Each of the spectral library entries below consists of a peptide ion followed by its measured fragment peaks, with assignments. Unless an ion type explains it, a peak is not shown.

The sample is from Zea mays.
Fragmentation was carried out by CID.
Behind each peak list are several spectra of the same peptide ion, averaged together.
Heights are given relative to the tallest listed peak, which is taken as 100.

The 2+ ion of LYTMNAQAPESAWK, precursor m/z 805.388
717.344; 100 [y6+]
788.379; 80 [y7+]
916.440; 68 [y8+]
796.876; 40 [prec-NH3++]
1101.517; 39 [y10+]
987.474; 31 [y9+]
378.195; 28 [b3+]
606.251; 22 [b5-NH3+]
796.367; 21 [prec-H2O++]
677.282; 21 [b6-NH3+]
1232.562; 21 [y11+]
249.152; 20 [a2+]
899.417; 16 [y8-NH3+]
623.278; 15 [b5+]
876.380; 14 [b8-NH3+]
822.366; 13 [b7+]
694.307; 13 [b6+]
360.185; 11 [b3-H2O+]
616.789; 10 [y11++]
491.253; 9 [y4+]
748.829; 8 [y13++]
333.191; 8 [y2+]
How sure: near certain, 99%

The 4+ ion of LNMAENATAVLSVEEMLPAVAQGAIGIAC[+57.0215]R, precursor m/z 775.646
576.286; 100 [y5+]
817.424; 54 [y8+]
642.342; 54 [y13++]
689.369; 31 [y6+]
406.182; 29 [y3+]
1016.518; 27 [y10+]
945.481; 23 [y9+]
228.130; 21 [b2+]
259.088; 20 [EE internal]
1015.480; 19 [b10+]
1283.675; 19 [y13+]
390.128; 18 [EEM internal]
760.405; 17 [y7+]
268.162; 16 [PAV internal]
916.409; 15 [b9+]
519.264; 15 [y4+]
282.178; 15 [LPA internal]
467.257; 14 [PAVAQ internal]
445.188; 14 [SVEE internal]
698.884; 13 [y14++]
339.201; 13 [PAVA internal]
359.166; 12 [b3+]
316.148; 11 [SVE internal]
559.252; 10 [b5+]
744.331; 10 [b7+]
899.391; 9 [b9-NH3+]
673.288; 9 [b6+]
335.144; 9 [y2+]
898.397; 9 [b9-H2O+]
229.116; 8 [VE internal]
261.088; 8 [EM internal]
345.187; 7 [y6++]
372.119; 7 [EEM-H2O internal]
318.119; 7 [y2-NH3+]
430.208; 7 [b4+]
727.303; 7 [b7-NH3+]
845.371; 6 [b8+]
1115.587; 6 [y11+]
473.243; 6 [y9++]
1128.560; 6 [b11+]
503.211; 6 [EEML internal]
743.381; 5 [y7-NH3+]
231.094; 5 [EE-CO internal]
524.274; 5 [PAVAQG internal]
241.077; 5 [EE-H2O internal]
381.246; 4 [LPAV internal]
716.323; 3 [a7+]
How sure: near certain, 99%

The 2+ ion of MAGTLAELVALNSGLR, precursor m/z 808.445
730.411; 100 [y7+]
829.476; 87 [y8+]
1142.636; 67 [y11+]
942.562; 64 [y9+]
659.375; 50 [y6+]
1071.600; 50 [y10+]
546.287; 26 [y5+]
456.221; 25 [b5-H2O+]
361.150; 25 [b4+]
527.257; 22 [b6-H2O+]
343.138; 22 [b4-H2O+]
787.391; 20 [b8+]
674.309; 18 [b7+]
769.382; 18 [b8-H2O+]
799.432; 15 [prec-H2O++]
1256.733; 15 [y12+ M+1]
886.459; 14 [b9+]
656.297; 14 [b7-H2O+]
1255.722; 12 [y12+]
868.448; 11 [b9-H2O+]
925.535; 5 [y9-NH3+]
457.231; 3 [b5-H2O+ M+1]
How sure: near certain, 99%

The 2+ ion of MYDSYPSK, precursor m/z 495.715
696.312; 100 [y6+]
859.376; 81 [y7+]
331.192; 81 [y3+]
267.111; 52 [a2+]
581.284; 39 [y5+]
313.180; 14 [y3-H2O+]
678.305; 11 [y6-H2O+]
234.140; 11 [y2+]
295.108; 8 [b2+]
841.363; 7 [y7-H2O+]
410.128; 6 [b3+]
463.176; 5 [DSYP internal]
How sure: near certain, 99%

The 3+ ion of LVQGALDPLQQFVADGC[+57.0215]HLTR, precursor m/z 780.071
821.402; 100 [y14++]
999.480; 57 [y18++]
929.413; 35 [y8+]
1063.522; 33 [y19++]
878.916; 32 [y15++]
935.451; 29 [y16++]
970.972; 23 [y17++]
858.392; 21 [y7+]
469.270; 21 [b5+]
697.374; 19 [b7+]
743.354; 18 [y6+]
341.211; 17 [b3+]
1055.004; 16 [y19-NH3++]
709.344; 15 [y19+++]
907.521; 9 [b9+]
614.317; 7 [PLQQF internal]
1035.575; 6 [b10+]
How sure: near certain, 99%

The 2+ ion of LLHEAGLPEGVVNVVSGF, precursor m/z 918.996
715.388; 100 [b14++ M+1]
734.412; 97 [b7+]
714.885; 72 [b14++]
665.351; 63 [b13++]
608.330; 41 [b12++]
409.202; 33 [y4+]
621.329; 31 [b6+]
764.419; 31 [b15++]
808.439; 30 [b16++ M+1]
1103.563; 22 [y11+]
807.934; 20 [b16++]
622.318; 19 [y6+]
559.300; 19 [b11++ M+1]
310.133; 19 [y3+]
910.471; 18 [prec-NH3++]
1215.650; 17 [b12+]
558.800; 17 [b11++]
960.503; 16 [b9+]
1117.603; 15 [b11+ M+1]
1116.602; 15 [b11+]
1330.703; 12 [b13+ M+1]
755.901; 12 [b15-NH3++]
836.446; 11 [b17++]
706.408; 11 [a7+]
721.377; 11 [y7+]
1329.713; 9 [b13+]
1018.524; 9 [b10+ M+1]
1017.518; 9 [b10+]
827.443; 8 [b17-H2O++]
705.880; 7 [b14-H2O++]
596.293; 7 [PEGVVN internal]
798.926; 6 [b16-H2O++]
593.324; 6 [a6+]
364.227; 6 [b3+]
656.851; 5 [b13-NH3++]
How sure: near certain, 99%